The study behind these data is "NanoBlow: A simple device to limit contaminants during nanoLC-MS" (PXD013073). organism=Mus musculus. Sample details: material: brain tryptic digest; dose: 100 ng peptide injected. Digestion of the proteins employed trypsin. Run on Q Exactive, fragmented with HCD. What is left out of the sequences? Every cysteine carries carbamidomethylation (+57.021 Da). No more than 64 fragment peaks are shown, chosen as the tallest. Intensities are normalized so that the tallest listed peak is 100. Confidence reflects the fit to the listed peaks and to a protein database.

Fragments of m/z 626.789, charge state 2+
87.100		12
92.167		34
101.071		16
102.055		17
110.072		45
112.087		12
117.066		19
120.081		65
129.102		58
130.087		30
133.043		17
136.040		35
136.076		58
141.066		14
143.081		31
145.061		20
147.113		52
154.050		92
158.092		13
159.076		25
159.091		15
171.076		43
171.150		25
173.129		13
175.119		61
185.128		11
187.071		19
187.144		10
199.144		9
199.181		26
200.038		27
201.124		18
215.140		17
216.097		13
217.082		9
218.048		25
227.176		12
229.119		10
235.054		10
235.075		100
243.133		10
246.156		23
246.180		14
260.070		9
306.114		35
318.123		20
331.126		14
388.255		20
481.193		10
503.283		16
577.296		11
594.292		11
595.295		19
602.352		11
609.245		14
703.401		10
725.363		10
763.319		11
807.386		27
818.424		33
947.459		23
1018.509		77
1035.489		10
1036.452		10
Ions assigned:
y_1 +K 147.113
y_2 +V 246.180
y_4 +AA 388.255
y_5 +D 503.283
y_6 +V 602.352
y_7 +T 703.401
y_8 +D 818.424
y_9 +E 947.459
y_10 +A 1018.509
b_2 +SM[Oxidation] 235.075
b_3 +A 306.114
y_1-18 129.102
y_1-17 130.087
b_2-64 171.076
imm. E 102.055
Leading candidate: SM[Oxidation]AEDTVDAAVK, 99%
PTMs: oxidation on M2; Bond coverage: 9 of 11; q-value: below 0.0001; From protein: Glycerol-3-phosphate dehydrogenase, mitochondrial (Gpd2, Q64521); Location: 442-453